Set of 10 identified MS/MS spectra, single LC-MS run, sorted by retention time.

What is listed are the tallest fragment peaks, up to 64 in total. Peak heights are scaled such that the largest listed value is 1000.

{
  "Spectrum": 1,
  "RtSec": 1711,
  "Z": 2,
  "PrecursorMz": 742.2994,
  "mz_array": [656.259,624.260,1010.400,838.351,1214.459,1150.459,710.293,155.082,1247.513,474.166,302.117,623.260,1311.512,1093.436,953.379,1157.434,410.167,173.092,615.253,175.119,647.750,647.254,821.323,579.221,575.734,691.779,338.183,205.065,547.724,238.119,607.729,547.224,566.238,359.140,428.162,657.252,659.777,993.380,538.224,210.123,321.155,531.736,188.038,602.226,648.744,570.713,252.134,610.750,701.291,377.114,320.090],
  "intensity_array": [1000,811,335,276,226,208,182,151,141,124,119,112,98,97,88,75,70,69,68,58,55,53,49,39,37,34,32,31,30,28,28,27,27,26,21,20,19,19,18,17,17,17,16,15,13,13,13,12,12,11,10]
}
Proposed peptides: {"TAPGM[+15.9949]GDQSGC[+125.0477]YR": "highly likely"}
Observed mass: 1482.584 Da
Ions assigned: y1 = 175.119; y2 = 338.183; y3 = 566.238; y4 = 623.260; y5 = 710.293; y6 = 838.351; y7 = 953.379; y8 = 1010.400; y9 = 1157.434; y9++ = 579.221; y10 = 1214.459; y10++ = 607.729; y11 = 1311.512; y11++ = 656.259; y12++ = 691.779; b2 = 173.092; y2-NH3 = 321.155; y6-NH3 = 821.323; y8-NH3 = 993.380; y9-CH4SO = 1093.436; y9-CH4SO++ = 547.224; y9-NH3++ = 570.713; y10-CH4SO = 1150.459; y10-CH4SO++ = 575.734; y11-CH4SO = 1247.513; y11-CH4SO++ = 624.260; y11-H2O++ = 647.254; y11-NH3++ = 647.750; y12-CH4SO++ = 659.777; b2-H2O = 155.082; b3-H2O = 252.134; int(GM[+15.9949]) = 205.065; int(PGM[+15.9949]) = 302.117; int(M[+15.9949]GD) = 320.090; int(PGM[+15.9949]G) = 359.140; int(GM[+15.9949]GD) = 377.114; int(PGM[+15.9949]GD) = 474.166; int(PGM[+15.9949]GDQ) = 602.226; y9-CH4SO++ 13C = 547.724

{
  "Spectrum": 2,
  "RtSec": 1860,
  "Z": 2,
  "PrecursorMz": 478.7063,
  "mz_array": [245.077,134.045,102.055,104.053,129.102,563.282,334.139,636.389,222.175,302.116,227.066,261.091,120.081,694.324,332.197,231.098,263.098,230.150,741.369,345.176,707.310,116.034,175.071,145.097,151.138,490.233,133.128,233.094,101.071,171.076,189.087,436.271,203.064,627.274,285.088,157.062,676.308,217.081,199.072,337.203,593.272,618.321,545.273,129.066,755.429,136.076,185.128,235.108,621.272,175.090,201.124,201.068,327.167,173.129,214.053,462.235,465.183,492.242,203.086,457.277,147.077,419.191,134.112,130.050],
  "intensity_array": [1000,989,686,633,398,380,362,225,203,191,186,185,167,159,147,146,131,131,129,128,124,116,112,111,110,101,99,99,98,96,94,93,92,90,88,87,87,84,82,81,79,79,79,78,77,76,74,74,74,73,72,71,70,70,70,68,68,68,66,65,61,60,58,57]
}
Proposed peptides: {"TKDFAMED": "almost certain"}
Calculated mass: 955.3957 Da; Precursor mass error: +2.5 ppm; Cleavages seen: 6 of 7; Source protein: Protein arginine N-methyltransferase 6 (PRMT6, Q96LA8); Observed mass: 955.398 Da
Ions assigned: y1 = 134.045; b2 = 230.150; b3 = 345.176; b4 = 492.242; b5 = 563.282; b6 = 694.324; y1-H2O = 116.034; y2-H2O = 245.077; b3-H2O = 327.167; b5-H2O = 545.273; b6-H2O = 676.308; int(DFA) = 334.139; int(KDFA) = 462.235; int(DFAM) = 465.183; E immonium = 102.055; M immonium = 104.053; F immonium = 120.081

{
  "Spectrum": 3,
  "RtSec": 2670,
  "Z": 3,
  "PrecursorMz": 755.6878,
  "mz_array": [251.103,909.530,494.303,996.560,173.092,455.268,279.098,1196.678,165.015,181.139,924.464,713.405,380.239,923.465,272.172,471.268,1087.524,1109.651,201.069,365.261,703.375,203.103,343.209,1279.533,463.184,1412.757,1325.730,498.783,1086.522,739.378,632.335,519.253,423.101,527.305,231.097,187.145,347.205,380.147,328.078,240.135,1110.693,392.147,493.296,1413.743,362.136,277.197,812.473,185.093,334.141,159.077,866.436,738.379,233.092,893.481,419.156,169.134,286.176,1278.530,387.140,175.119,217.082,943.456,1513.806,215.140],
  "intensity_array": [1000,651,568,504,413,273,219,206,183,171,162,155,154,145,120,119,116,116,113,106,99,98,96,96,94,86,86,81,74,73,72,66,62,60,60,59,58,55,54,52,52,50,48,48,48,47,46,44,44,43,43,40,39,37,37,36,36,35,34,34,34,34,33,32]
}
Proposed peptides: {"DYTGC[+125.0477]STSESLSPVK[+114.0429]QAPR": "highly likely"}
Source protein: Myelin protein zero-like protein 1 (MPZL1, O95297); Observed mass: 2264.042 Da
Ions assigned: y1 = 175.119; y2 = 272.172; y3 = 343.209; y4 = 471.268; y5 = 713.405; y6 = 812.473; y7 = 909.530; y7++ = 455.268; y8 = 996.560; y8++ = 498.783; y9 = 1109.651; y10 = 1196.678; y11 = 1325.730; y12 = 1412.757; y13 = 1513.806; y16++ = 943.456; b2 = 279.098; b3 = 380.147; b3-H2O = 362.136; b4-H2O = 419.156; a2 = 251.103; int(TG) = 159.077; int(SP) = 185.093; int(SE) = 217.082

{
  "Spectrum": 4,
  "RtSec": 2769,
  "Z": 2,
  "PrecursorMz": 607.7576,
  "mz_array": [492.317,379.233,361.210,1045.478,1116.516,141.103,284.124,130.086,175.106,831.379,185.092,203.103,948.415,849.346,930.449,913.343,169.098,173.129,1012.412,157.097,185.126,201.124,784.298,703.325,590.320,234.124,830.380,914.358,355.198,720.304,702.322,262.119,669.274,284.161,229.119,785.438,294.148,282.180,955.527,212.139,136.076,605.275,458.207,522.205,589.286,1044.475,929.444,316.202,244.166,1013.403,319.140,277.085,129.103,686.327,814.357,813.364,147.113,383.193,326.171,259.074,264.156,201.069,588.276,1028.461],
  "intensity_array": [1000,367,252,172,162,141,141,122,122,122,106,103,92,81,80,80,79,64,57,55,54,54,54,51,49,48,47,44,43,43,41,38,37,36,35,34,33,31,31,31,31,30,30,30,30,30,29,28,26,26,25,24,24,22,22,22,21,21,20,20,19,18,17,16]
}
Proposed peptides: {"TTVEDFC[+125.0477]M[+15.9949]K": "highly likely"}
Source protein: Developmentally-regulated GTP-binding protein 1 (DRG1, Q9Y295); Observed mass: 1213.501 Da
Ions assigned: y1 = 147.113; y2 = 294.148; y3 = 522.205; y4 = 669.274; y5 = 784.298; y6 = 913.343; y7 = 1012.412; b2 = 203.103; y1-H2O = 129.103; y1-NH3 = 130.086; y3-CH4SO = 458.207; y4-CH4SO = 605.275; y5-CH4SO = 720.304; y6-CH4SO = 849.346; y7-CH4SO = 948.415; b2-H2O = 185.092; b3-H2O = 284.161; a2 = 175.106

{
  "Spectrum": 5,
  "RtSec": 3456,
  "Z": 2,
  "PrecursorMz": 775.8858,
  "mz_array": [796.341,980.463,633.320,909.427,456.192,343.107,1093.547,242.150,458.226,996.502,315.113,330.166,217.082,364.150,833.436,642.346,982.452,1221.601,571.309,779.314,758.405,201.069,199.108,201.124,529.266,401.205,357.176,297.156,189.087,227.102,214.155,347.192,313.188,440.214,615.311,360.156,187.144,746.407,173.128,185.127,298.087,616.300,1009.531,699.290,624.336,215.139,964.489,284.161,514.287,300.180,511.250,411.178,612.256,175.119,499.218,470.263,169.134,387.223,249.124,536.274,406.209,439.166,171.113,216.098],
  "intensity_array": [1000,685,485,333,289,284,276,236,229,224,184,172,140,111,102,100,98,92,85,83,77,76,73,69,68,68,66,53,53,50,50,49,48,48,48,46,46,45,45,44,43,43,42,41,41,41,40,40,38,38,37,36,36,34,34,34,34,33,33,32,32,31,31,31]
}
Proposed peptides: {"NC[+125.0477]LVYSIPTNSSK": "highly likely"}
Source protein: Centromere/kinetochore protein zw10 homolog (ZW10, O43264); Observed mass: 1549.757 Da
Ions assigned: y5 = 536.274; y6 = 633.320; y7 = 746.407; y8 = 833.436; y9 = 996.502; b2 = 343.107; b3 = 456.192; y6-H2O = 615.311; y6-NH3 = 616.300; b3-NH3 = 439.166; a2 = 315.113

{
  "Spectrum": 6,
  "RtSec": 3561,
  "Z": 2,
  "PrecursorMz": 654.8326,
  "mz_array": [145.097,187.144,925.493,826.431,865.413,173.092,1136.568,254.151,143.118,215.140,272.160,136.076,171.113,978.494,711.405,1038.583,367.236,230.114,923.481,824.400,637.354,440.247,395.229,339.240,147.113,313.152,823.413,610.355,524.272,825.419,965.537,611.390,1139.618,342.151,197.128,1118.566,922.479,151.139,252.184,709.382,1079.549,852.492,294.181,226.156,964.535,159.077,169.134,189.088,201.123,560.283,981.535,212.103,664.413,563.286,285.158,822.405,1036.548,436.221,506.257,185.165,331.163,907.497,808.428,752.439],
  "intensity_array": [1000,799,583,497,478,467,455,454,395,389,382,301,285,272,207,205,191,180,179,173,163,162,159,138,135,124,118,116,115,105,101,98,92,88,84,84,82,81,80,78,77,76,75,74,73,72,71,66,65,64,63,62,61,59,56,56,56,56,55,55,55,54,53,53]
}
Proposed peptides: {"TAGTIC[+125.0477]LETFK": "highly likely"}
Observed mass: 1307.651 Da
Ions assigned: y1 = 147.113; y2 = 294.181; y3 = 395.229; y4 = 524.272; y5 = 637.354; y6 = 865.413; y7 = 978.494; y8 = 1079.549; y9 = 1136.568; b2 = 173.092; b3 = 230.114; b4 = 331.163; y4-H2O = 506.257; y9-H2O = 1118.566; b3-H2O = 212.103; b4-H2O = 313.152; a2 = 145.097; int(GTI-H2O) = 254.151; int(GTI) = 272.160

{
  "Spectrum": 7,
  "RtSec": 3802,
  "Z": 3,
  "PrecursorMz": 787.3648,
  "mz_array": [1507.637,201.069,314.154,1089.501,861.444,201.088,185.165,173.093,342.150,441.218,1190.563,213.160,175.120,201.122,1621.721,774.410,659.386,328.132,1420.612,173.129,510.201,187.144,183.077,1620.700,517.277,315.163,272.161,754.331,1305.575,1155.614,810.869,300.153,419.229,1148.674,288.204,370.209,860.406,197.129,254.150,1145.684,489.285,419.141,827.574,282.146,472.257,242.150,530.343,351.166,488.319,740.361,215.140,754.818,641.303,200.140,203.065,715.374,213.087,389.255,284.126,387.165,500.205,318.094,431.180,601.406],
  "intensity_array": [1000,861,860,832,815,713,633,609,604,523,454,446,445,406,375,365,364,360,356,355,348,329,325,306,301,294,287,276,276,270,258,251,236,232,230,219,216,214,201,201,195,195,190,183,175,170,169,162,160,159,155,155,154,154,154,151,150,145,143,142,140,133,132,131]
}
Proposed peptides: {"EAVC[+125.0477]IVLSDDTC[+125.0477]SDEK[+114.0429]IR": "highly likely"}
Source protein: Transitional endoplasmic reticulum ATPase (VCP, P55072); Observed mass: 2359.073 Da
Ions assigned: y1 = 175.120; y2 = 288.204; y3 = 530.343; y4 = 659.386; y5 = 774.410; y6 = 861.444; y7 = 1089.501; y8 = 1190.563; y9 = 1305.575; y10 = 1420.612; y11 = 1507.637; y11++ = 754.331; y12 = 1620.700; y12++ = 810.869; y13++ = 860.406; b2 = 201.088; b3 = 300.153; b5 = 641.303; b6 = 740.361; b2-H2O = 183.077; b3-H2O = 282.146; b4-H2O = 510.201; a2 = 173.093; a3 = 272.161; int(LS-CO) = 173.129; int(IV-CO) = 185.165; int(LS) = 201.122; int(SD) = 203.065; int(IV) = 213.160; int(C[+125.0477]I-CO) = 314.154; int(SDD) = 318.094; int(VC[+125.0477]) = 328.132; int(C[+125.0477]I) = 342.150; int(SDDT) = 419.141; int(LSDD) = 431.180; int(VC[+125.0477]I) = 441.218

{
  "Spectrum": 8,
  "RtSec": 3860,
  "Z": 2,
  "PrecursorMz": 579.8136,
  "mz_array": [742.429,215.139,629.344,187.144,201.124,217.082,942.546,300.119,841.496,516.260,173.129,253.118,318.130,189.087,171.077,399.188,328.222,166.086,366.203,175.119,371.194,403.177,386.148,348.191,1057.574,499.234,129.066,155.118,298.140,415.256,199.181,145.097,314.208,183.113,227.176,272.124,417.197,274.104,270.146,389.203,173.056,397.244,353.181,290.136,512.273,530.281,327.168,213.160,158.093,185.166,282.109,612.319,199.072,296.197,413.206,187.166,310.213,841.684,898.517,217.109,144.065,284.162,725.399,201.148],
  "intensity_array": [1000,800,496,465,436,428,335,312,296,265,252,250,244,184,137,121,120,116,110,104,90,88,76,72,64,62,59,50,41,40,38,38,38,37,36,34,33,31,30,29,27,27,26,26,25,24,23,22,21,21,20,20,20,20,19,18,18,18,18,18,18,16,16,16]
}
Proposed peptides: {"TDTVLILC[+125.0477]R": "highly likely"}
Source protein: Calcyclin-binding protein (CACYBP, Q9HB71); Observed mass: 1157.613 Da
Ions assigned: y1 = 175.119; y2 = 403.177; y3 = 516.260; y4 = 629.344; y5 = 742.429; y6 = 841.496; y7 = 942.546; y8 = 1057.574; b2 = 217.082; b3 = 318.130; b4 = 417.197; b5 = 530.281; y1-NH3 = 158.093; y2-NH3 = 386.148; y3-NH3 = 499.234; y4-NH3 = 612.319; y5-NH3 = 725.399; b2-H2O = 199.072; b3-H2O = 300.119; b4-H2O = 399.188; b5-H2O = 512.273; a2 = 189.087; a3 = 290.136; a4 = 389.203; int(TV-CO) = 173.129; int(TV-H2O) = 183.113; int(VL-CO) = 185.166; int(LI-CO) = 199.181; int(TV) = 201.124; int(VL) = 213.160; int(LI) = 227.176; int(TVL-H2O) = 296.197; int(TVL) = 314.208

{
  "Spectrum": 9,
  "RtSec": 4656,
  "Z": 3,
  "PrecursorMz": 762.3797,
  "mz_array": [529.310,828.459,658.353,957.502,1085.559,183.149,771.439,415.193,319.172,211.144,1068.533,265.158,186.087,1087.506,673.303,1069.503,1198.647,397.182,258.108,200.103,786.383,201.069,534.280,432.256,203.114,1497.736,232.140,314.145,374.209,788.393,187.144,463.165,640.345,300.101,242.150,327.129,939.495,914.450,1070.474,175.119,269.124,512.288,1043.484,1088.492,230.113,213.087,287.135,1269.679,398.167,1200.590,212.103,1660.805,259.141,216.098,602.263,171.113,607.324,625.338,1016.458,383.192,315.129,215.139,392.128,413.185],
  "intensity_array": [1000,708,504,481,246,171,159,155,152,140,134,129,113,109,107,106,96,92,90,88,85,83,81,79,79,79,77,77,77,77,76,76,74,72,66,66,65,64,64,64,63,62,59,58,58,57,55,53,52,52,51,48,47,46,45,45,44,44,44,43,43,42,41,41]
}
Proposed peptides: {"GGAQTPLYC[+125.0477]ALQEGIEPLSGR": "highly likely"}
Source protein: Dehydrogenase/reductase SDR family member 13 (DHRS13, Q6UX07); Observed mass: 2284.117 Da
Ions assigned: y1 = 175.119; y2 = 232.140; y3 = 319.172; y4 = 432.256; y5 = 529.310; y5++ = 265.158; y6 = 658.353; y7 = 771.439; y8 = 828.459; y9 = 957.502; y10 = 1085.559; y11 = 1198.647; y12 = 1269.679; y13 = 1497.736; y14 = 1660.805; b3 = 186.087; b4 = 314.145; b5 = 415.193; b7 = 625.338; b8 = 788.393; b9 = 1016.458; y5-NH3 = 512.288; y6-H2O = 640.345; y9-H2O = 939.495; y10-NH3 = 1068.533; y10-H2O++ = 534.280; b5-H2O = 397.182; b5-NH3 = 398.167; b7-H2O = 607.324; b10-NH3 = 1070.474; int(GI) = 171.113; int(PL-CO) = 183.149; int(AQ) = 200.103; int(PL) = 211.144; int(QT-H2O) = 212.103; int(QT) = 230.113; int(LQ) = 242.150; int(QE) = 258.108; int(C[+125.0477]A) = 300.101; int(QEG) = 315.129; int(PLY) = 374.209; int(YC[+125.0477]) = 392.128; int(C[+125.0477]AL) = 413.185; int(YC[+125.0477]A) = 463.165; int(PLYC[+125.0477]) = 602.263; int(PLYC[+125.0477]A) = 673.303; int(PLYC[+125.0477]AL) = 786.383

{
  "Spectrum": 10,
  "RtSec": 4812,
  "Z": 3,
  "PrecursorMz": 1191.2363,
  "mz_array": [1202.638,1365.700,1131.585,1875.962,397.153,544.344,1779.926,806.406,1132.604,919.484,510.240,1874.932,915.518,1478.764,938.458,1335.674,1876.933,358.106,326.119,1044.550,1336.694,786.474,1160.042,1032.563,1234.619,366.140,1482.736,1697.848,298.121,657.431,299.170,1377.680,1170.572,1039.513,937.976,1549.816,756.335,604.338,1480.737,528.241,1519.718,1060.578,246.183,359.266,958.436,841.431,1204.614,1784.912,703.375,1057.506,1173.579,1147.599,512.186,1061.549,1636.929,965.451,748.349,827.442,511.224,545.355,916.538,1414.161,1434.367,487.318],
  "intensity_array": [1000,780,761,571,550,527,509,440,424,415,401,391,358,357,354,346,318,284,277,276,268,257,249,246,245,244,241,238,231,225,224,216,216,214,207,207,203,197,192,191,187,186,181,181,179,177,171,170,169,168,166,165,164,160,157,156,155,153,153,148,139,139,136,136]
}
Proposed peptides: {"EC[+125.0477]VGK[+114.0429]TVTLQGNLDPC[+125.0477]ALYASEEEIGQLVK": "highly likely"}
Source protein: Uroporphyrinogen decarboxylase (UROD, P06132); Observed mass: 3570.687 Da
Ions assigned: y2 = 246.183; y3 = 359.266; y4 = 487.318; y5 = 544.344; y6 = 657.431; y7 = 786.474; y8 = 915.518; y9 = 1044.550; y10 = 1131.585; y11 = 1202.638; y12 = 1365.700; y13 = 1478.764; y14 = 1549.816; y16 = 1874.932; y16++ = 937.976; b2 = 358.106; b5 = 756.335; b8 = 1057.506; b9 = 1170.572; b14 = 1697.848; b7-H2O = 938.458; int(PC[+125.0477]-CO) = 298.121; int(LQG) = 299.170; int(PC[+125.0477]) = 326.119; int(PC[+125.0477]A) = 397.153; int(PC[+125.0477]AL) = 510.240; int(DPC[+125.0477]A) = 512.186

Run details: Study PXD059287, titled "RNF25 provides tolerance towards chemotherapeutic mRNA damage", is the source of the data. Species of origin: Homo sapiens. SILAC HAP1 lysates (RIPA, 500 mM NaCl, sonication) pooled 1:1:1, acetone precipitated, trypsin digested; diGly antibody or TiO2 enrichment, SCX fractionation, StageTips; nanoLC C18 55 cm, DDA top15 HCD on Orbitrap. Conditions of this sample: strain: HAP1; material: cells; dose: 5 µM; time: 4 hours; extract: diGly (ubiquitin remnant) peptide enrichment. For digestion, trypsin was used. Run on Q Exactive Plus, fragmented with HCD.